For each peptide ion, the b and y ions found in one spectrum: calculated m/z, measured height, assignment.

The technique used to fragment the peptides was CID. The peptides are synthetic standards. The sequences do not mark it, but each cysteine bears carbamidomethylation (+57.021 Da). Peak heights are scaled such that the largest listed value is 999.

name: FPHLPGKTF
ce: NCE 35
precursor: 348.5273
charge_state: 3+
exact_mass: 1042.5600
productMz: [166.086, 191.597, 198.118, 245.128, 248.139, 267.134, 275.155, 296.666, 325.176, 331.697, 382.187, 389.224, 395.229, 400.227, 439.748, 448.753, 452.250, 495.271, 549.303, 592.324, 649.346, 662.387, 777.441, 799.446]
i: [26, 12, 1, 6, 154, 20, 999, 8, 3, 130, 473, 21, 6, 41, 150, 731, 59, 171, 438, 1, 2, 26, 1, 1]
label: ["y1", "b3²⁺", "y3²⁺", "b2", "b4²⁺", "y2", "y5²⁺", "b5²⁺", "b6²⁺", "y6²⁺", "b3", "b7²⁺", "y3", "y7²⁺", "b8²⁺", "y8²⁺", "y4", "b4", "y5", "b5", "b6", "y6", "b7", "y7"]

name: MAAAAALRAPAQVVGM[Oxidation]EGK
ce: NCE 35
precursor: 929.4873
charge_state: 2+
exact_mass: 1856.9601
productMz: [274.122, 333.177, 345.159, 414.231, 416.196, 480.212, 487.233, 498.276, 516.263, 537.234, 551.782, 562.306, 600.317, 611.840, 636.302, 661.374, 686.374, 689.885, 735.371, 756.419, 757.411, 763.403, 827.456, 827.924, 828.448, 856.435, 863.429, 863.967, 924.508, 934.466, 995.545, 1031.519, 1102.556, 1123.604, 1222.672, 1258.657, 1321.741, 1371.741, 1378.762, 1442.778, 1513.816, 1525.798, 1584.853, 1654.840, 1655.890, 1711.862, 1726.927]
i: [7, 76, 22, 7, 79, 53, 54, 14, 4, 345, 13, 70, 80, 131, 246, 55, 79, 104, 169, 468, 306, 55, 674, 674, 429, 148, 126, 76, 2, 2, 234, 339, 285, 308, 585, 156, 999, 89, 203, 84, 34, 115, 7, 120, 104, 36, 2]
label: ["b3", "y3", "b4", "b9²⁺", "b5", "y4", "b6", "b11²⁺", "y10²⁺", "y5", "y11²⁺", "b12²⁺", "b7", "b13²⁺", "y6", "b14²⁺", "y13²⁺", "b15²⁺", "y7", "b8", "y15²⁺", "b16²⁺", "b9", "b17²⁺", "y17²⁺", "b18²⁺", "y8", "y18²⁺", "b10", "y9", "b11", "y10", "y11", "b12", "b13", "y12", "b14", "y13", "b15", "y14", "y15", "b16", "y16", "b17", "y17", "b18", "y18"]

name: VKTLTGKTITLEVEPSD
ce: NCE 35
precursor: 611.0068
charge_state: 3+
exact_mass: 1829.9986
productMz: [221.077, 228.171, 272.179, 318.130, 329.218, 364.737, 415.261, 442.302, 447.172, 471.803, 522.327, 543.350, 546.241, 578.869, 600.372, 616.324, 643.390, 644.835, 675.283, 692.924, 728.466, 757.445, 788.367, 802.425, 805.972, 829.514, 849.488, 866.472, 889.415, 942.598, 1043.646, 1103.547, 1156.730, 1285.773, 1288.663, 1384.841]
i: [14, 4, 1, 195, 1, 1, 1, 3, 21, 18, 13, 7, 7, 42, 7, 1, 16, 2, 10, 100, 2, 999, 3, 4, 37, 1, 260, 1, 2, 1, 1, 1, 1, 1, 1, 1]
label: ["y2", "b2", "b5²⁺", "y3", "b3", "b7²⁺", "b8²⁺", "b4", "y4", "b9²⁺", "b10²⁺", "b5", "y5", "b11²⁺", "b6", "y11²⁺", "b12²⁺", "y12²⁺", "y6", "b13²⁺", "b7", "b14²⁺", "y7", "y15²⁺", "b15²⁺", "b8", "b16²⁺", "y16²⁺", "y8", "b9", "b10", "y10", "b11", "b12", "y12", "b13"]

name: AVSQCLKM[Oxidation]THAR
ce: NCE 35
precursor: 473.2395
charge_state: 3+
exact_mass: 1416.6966
productMz: [171.113, 175.119, 192.111, 242.635, 246.156, 258.145, 316.153, 380.200, 383.215, 386.203, 394.210, 436.742, 484.263, 516.758, 518.252, 546.234, 580.787, 586.781, 622.300, 624.303, 631.298, 659.318, 673.837, 759.393, 787.413, 872.477, 934.448, 1032.508, 1035.496]
i: [34, 3, 1, 1, 3, 5, 4, 10, 10, 3, 3, 8, 10, 30, 3, 7, 34, 9, 7, 999, 11, 5, 25, 2, 2, 1, 1, 1, 1]
label: ["b2", "y1", "y3²⁺", "y4²⁺", "y2", "b3", "y5²⁺", "y6²⁺", "y3", "b4", "b7²⁺", "y7²⁺", "y4", "y8²⁺", "b9²⁺", "b5", "y9²⁺", "b10²⁺", "b11²⁺", "y10²⁺", "y5", "b6", "y11²⁺", "y6", "b7", "y7", "b8", "y8", "b9"]

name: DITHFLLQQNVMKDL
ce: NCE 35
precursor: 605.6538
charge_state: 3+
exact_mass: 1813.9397
productMz: [188.116, 229.118, 234.116, 247.129, 303.170, 330.166, 360.191, 364.192, 375.224, 420.734, 424.221, 467.225, 484.764, 488.250, 506.264, 544.792, 548.793, 605.333, 614.293, 655.349, 674.868, 719.376, 720.869, 727.377, 743.398, 784.916, 793.922, 840.461, 847.434, 850.464, 968.520, 975.493, 1088.577, 1096.579, 1210.621, 1309.690, 1348.729, 1440.730]
i: [1, 57, 4, 249, 12, 14, 29, 20, 465, 221, 78, 32, 319, 279, 999, 174, 309, 1, 19, 879, 35, 292, 772, 274, 22, 830, 67, 337, 198, 28, 177, 34, 6, 46, 17, 33, 2, 53]
label: ["y3²⁺", "b2", "b4²⁺", "y2", "y5²⁺", "b3", "y6²⁺", "b6²⁺", "y3", "b7²⁺", "y7²⁺", "b4", "b8²⁺", "y8²⁺", "y4", "y9²⁺", "b9²⁺", "y5", "b5", "b11²⁺", "y11²⁺", "y6", "b12²⁺", "b6", "y12²⁺", "b13²⁺", "y13²⁺", "b7", "y7", "y14²⁺", "b8", "y8", "y9", "b9", "b10", "b11", "y11", "b12"]

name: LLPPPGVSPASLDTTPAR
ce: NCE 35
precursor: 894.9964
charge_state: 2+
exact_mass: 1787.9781
productMz: [324.228, 343.209, 421.281, 444.257, 466.246, 518.334, 545.304, 575.355, 660.331, 674.424, 761.456, 773.415, 858.508, 860.447, 929.545, 931.484, 1016.578, 1028.537, 1115.569, 1129.662, 1214.638, 1244.688, 1271.659, 1345.736, 1368.712, 1446.784, 1465.765, 1562.817, 1614.874]
i: [49, 114, 128, 49, 10, 16, 384, 82, 111, 701, 400, 541, 86, 80, 42, 27, 20, 480, 999, 100, 89, 84, 17, 17, 379, 132, 774, 346, 7]
label: ["b3", "y3", "b4", "y4", "y9²⁺", "b5", "y5", "b6", "y6", "b7", "b8", "y7", "b9", "y8", "b10", "y9", "b11", "y10", "y11", "b12", "y12", "b13", "y13", "b14", "y14", "b15", "y15", "y16", "b17"]

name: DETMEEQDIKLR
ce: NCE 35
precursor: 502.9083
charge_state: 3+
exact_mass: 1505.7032
productMz: [175.119, 245.077, 265.195, 288.203, 322.708, 346.124, 386.737, 416.298, 451.259, 477.165, 515.780, 529.382, 581.300, 606.208, 610.261, 631.824, 644.409, 696.345, 735.250, 772.468, 863.309, 901.510, 978.336]
i: [10, 86, 25, 8, 8, 29, 16, 11, 48, 15, 112, 8, 106, 9, 3, 999, 6, 14, 4, 8, 1, 1, 2]
label: ["y1", "b2", "y4²⁺", "y2", "y5²⁺", "b3", "y6²⁺", "y3", "y7²⁺", "b4", "y8²⁺", "y4", "y9²⁺", "b5", "b10²⁺", "y10²⁺", "y5", "y11²⁺", "b6", "y6", "b7", "y7", "b8"]

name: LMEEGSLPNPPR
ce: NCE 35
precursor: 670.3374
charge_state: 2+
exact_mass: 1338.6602
productMz: [245.132, 272.172, 347.206, 369.224, 374.174, 419.233, 483.267, 503.217, 548.275, 560.238, 580.320, 613.795, 647.271, 693.404, 760.355, 780.436, 837.458, 857.407, 966.500, 971.450, 1068.503, 1095.543, 1165.556, 1226.583]
i: [39, 12, 1, 313, 38, 2, 27, 77, 122, 35, 999, 45, 82, 173, 399, 106, 207, 8, 123, 216, 14, 128, 5, 3]
label: ["b2", "y2", "y6²⁺", "y3", "b3", "y8²⁺", "y4", "b4", "y10²⁺", "b5", "y5", "y11²⁺", "b6", "y6", "b7", "y7", "y8", "b8", "y9", "b9", "b10", "y10", "b11", "y11"]

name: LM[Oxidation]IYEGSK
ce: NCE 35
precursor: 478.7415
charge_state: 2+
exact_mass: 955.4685
productMz: [147.113, 210.608, 234.145, 261.127, 291.166, 292.140, 348.682, 374.211, 420.209, 422.199, 537.274, 583.272, 666.317, 696.356, 723.338, 810.370, 843.392]
i: [6, 1, 8, 364, 86, 9, 4, 113, 58, 120, 18, 365, 29, 999, 5, 12, 126]
label: ["y1", "y4²⁺", "y2", "b2", "y3", "y5²⁺", "y6²⁺", "b3", "y4", "y7²⁺", "b4", "y5", "b5", "y6", "b6", "b7", "y7"]

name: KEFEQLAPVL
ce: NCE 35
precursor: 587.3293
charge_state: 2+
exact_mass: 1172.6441
productMz: [231.170, 258.145, 328.223, 388.203, 399.260, 405.213, 423.721, 472.248, 512.344, 521.782, 534.256, 640.403, 662.314, 769.445, 775.398, 846.436, 916.514, 943.488, 1042.557, 1045.556]
i: [24, 10, 605, 10, 225, 14, 29, 286, 167, 791, 52, 22, 34, 9, 195, 999, 14, 7, 140, 12]
label: ["y2", "b2", "y3", "b6²⁺", "y4", "b3", "b7²⁺", "b8²⁺", "y5", "b9²⁺", "b4", "y6", "b5", "y7", "b6", "b7", "y8", "b8", "b9", "y9"]

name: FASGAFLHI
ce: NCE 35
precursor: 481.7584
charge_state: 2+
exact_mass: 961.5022
productMz: [219.113, 265.160, 269.161, 300.679, 306.145, 329.190, 372.706, 382.245, 408.224, 416.211, 434.203, 529.313, 581.272, 600.350, 657.372, 694.356, 744.404, 815.441, 831.415]
i: [411, 1, 50, 2, 83, 1, 66, 57, 5, 158, 76, 187, 26, 71, 153, 21, 999, 44, 41]
label: ["b2", "y4²⁺", "y2", "y5²⁺", "b3", "y6²⁺", "y7²⁺", "y3", "y8²⁺", "b8²⁺", "b5", "y4", "b6", "y5", "y6", "b7", "y7", "y8", "b8"]

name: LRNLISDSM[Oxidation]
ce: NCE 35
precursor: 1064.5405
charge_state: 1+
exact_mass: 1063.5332
productMz: [368.112, 384.235, 455.144, 497.319, 568.228, 610.404, 681.312, 697.436, 795.355, 812.462, 899.495, 951.456]
i: [2, 7, 4, 7, 5, 14, 12, 12, 20, 999, 56, 3]
label: ["y3", "b3", "y4", "b4", "y5", "b5", "y6", "b6", "y7", "b7", "b8", "y8"]

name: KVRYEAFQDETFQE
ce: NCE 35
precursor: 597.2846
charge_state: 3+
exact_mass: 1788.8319
productMz: [228.171, 274.171, 276.119, 374.211, 384.272, 423.187, 447.745, 511.775, 524.235, 547.335, 569.288, 633.809, 653.278, 676.378, 684.333, 747.415, 757.867, 768.305, 781.842, 821.897, 831.376, 894.483, 896.363, 1022.542, 1043.432, 1114.469, 1137.569, 1243.511, 1266.611, 1406.575]
i: [2, 1, 72, 11, 3, 28, 12, 49, 33, 8, 193, 95, 4, 20, 347, 6, 999, 12, 9, 871, 26, 2, 4, 1, 2, 1, 1, 1, 1, 1]
label: ["b2", "b4²⁺", "y2", "b6²⁺", "b3", "y3", "b7²⁺", "b8²⁺", "y4", "b4", "b9²⁺", "b10²⁺", "y5", "b5", "b11²⁺", "b6", "b12²⁺", "y6", "y12²⁺", "b13²⁺", "y13²⁺", "b7", "y7", "b8", "y8", "y9", "b9", "y10", "b10", "y11"]

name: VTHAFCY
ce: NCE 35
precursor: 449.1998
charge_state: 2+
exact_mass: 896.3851
productMz: [182.081, 201.123, 205.113, 278.648, 338.182, 342.112, 358.663, 409.219, 489.180, 556.288, 560.217, 697.276, 716.318, 798.324]
i: [412, 5, 1, 1, 38, 245, 254, 67, 43, 232, 17, 22, 999, 14]
label: ["y1", "b2", "b4²⁺", "b5²⁺", "b3", "y2", "b6²⁺", "b4", "y3", "b5", "y4", "y5", "b6", "y6"]